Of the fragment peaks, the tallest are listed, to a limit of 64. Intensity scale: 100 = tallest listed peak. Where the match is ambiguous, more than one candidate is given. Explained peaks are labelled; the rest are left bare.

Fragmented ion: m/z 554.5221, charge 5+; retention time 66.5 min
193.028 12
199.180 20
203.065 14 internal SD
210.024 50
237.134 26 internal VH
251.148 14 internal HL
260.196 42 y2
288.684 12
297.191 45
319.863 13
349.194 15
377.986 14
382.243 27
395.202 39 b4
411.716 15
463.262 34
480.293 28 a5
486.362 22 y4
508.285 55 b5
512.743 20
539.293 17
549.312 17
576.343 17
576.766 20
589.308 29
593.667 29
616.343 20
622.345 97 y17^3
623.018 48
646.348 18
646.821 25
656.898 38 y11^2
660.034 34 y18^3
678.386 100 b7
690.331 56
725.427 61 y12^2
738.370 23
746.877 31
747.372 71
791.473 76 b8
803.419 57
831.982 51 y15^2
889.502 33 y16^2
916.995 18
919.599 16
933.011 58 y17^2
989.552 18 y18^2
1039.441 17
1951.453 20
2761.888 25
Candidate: GTVHLIGLLSDGGVHSRLDQVQLLLK
Confidence in the match: 0.90
Runners-up: -
Modified residues: none
Monoisotopic mass: 2767.5708 Da
Intensity explained: 49%
Backbone bonds with an ion: 11 of 25
Neutral mass: 2767.574 Da
Stretches of unproven order: G1-H4, I6-G7, G12-V14, S16-Q22, L25-K26

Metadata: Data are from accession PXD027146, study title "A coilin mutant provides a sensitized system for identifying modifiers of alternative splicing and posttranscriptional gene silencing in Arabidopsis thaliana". The sample analysed here came from Arabidopsis thaliana. Experimental condition: strain: Col-0; material: seedlings; time: 2 weeks old. The peptides result from digestion with trypsin. The mass spectrometer used was Q Exactive, with HCD as the fragmentation method.